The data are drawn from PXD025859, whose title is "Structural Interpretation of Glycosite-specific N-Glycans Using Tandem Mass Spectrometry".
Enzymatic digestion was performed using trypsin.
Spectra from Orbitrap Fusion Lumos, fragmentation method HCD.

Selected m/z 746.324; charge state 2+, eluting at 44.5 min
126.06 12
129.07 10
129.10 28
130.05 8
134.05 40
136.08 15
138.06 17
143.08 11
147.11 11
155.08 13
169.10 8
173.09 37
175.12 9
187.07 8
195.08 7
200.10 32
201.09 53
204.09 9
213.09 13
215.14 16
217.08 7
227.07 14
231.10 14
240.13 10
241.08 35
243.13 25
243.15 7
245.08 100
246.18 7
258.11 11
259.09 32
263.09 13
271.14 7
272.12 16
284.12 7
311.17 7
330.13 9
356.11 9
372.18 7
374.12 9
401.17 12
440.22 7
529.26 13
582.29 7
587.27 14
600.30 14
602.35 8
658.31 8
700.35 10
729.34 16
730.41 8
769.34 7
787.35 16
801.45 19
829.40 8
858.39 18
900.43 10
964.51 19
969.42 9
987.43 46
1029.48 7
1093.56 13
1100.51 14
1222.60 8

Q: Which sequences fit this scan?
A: AEAEKAEEELEED [confident]

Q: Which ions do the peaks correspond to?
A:
134.05: y1+
263.09: y2+
201.09: b2+
272.12: b3+
401.17: b4+
529.26: b5+
600.30: b6+
729.34: b7+
858.39: b8+
987.43: b9+
1100.51: b10+
245.08: y2-H2O+
374.12: y3-H2O+
582.29: b6-H2O+
969.42: b9-H2O+
173.09: a2+
215.14: internal-EL-CO
231.10: internal-EE-CO
241.08: internal-EE-H2O
243.13: internal-EL
259.09: internal-EE
330.13: internal-EAE
372.18: internal-EEL

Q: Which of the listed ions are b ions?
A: b2, b3, b4, b5, b6, b7, b8, b9 and b10.

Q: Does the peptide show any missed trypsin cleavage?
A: 1, namely after K5.

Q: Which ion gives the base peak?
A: The signal at m/z 245.08 corresponds to y2-H2O+, namely the last 2 residues (ED), charge 1+ after loss of water.